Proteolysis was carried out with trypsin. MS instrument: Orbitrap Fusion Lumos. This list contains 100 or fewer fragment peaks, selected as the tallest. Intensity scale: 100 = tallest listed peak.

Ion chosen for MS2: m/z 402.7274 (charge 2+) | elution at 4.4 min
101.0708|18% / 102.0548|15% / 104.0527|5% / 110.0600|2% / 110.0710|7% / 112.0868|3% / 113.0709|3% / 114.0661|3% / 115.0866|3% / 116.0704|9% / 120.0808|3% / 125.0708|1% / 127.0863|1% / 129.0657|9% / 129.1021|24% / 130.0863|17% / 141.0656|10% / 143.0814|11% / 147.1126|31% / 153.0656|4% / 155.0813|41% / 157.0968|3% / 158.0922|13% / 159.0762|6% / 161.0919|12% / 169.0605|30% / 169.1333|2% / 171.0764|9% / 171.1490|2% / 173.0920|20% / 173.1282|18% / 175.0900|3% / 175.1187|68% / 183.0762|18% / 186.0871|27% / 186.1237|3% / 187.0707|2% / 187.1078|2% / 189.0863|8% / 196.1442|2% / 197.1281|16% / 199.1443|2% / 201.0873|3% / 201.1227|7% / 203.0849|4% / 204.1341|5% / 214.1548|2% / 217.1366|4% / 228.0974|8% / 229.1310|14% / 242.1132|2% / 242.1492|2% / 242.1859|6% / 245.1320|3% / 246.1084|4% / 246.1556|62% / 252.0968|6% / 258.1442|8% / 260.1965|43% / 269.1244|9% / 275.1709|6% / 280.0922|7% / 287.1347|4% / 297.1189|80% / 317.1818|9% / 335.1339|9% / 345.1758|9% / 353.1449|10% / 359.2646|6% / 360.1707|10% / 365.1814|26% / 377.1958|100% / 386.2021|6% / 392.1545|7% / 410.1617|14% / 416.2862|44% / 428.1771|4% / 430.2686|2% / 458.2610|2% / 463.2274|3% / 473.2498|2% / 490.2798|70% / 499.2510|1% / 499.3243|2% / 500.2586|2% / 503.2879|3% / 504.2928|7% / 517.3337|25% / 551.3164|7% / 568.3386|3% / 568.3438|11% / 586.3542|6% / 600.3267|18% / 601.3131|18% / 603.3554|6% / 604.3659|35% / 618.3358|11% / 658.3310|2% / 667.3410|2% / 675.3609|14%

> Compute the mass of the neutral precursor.
803.440 Da, the result of (m/z minus 1.00728) times 2.

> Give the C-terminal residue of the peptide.
K (lysine).

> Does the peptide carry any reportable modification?
None.

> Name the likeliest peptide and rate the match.
  EASTGVLK [99%]

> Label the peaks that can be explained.
102.0548	a1
129.1021	y1-18
130.0863	y1-17
147.1126	y1
173.0920	a2
183.0762	b2-18
201.0873	b2
228.0974	internal STG-18
242.1859	y2-18
246.1084	internal STG
258.1442	internal TGV
260.1965	y2
345.1758	internal STGV
359.2646	y3
416.2862	y4
428.1771	b5-18
499.3243	y5-18
517.3337	y5
586.3542	y6-18
604.3659	y6

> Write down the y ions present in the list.
y1, y2, y3, y4, y5 and y6.

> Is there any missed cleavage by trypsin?
None.

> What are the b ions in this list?
b2.